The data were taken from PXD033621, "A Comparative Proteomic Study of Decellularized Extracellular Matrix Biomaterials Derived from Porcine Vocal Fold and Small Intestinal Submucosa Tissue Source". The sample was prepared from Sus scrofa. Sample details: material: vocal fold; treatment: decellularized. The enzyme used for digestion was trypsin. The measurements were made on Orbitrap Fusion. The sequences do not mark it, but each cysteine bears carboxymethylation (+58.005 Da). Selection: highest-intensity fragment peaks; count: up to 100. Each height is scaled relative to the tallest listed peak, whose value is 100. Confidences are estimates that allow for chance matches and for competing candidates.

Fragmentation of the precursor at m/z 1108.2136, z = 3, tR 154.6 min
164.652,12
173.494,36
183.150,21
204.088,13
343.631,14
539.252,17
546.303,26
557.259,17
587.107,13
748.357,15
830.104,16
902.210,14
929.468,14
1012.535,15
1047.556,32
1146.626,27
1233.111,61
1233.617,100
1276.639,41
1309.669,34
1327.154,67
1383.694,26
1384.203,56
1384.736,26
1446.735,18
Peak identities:
* 539.252 = b6-H2O
* 546.303 = y5
* 557.259 = b6
* 748.357 = y7
* 1047.556 = y10
* 1146.626 = y11
* 1233.111 = y22++
* 1233.617 = y22++ M+1
* 1276.639 = y23++
* 1309.669 = y12
* 1327.154 = y24++
* 1383.694 = y25++
* 1384.203 = y25++ M+1
* 1446.735 = y13
Assignment: DSSGPILTSPQTYMDGLLHYVSVISDNSGLR (90%)
Modified residues: none
Molecular formula: C144H228N38O50S
Theoretical neutral mass: 3321.6187 Da
Precursor error: +0.1 ppm
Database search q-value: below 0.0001
Stretches of unproven order: D1-I6, P10-L18, S22-I24, S25-D26, N27-R31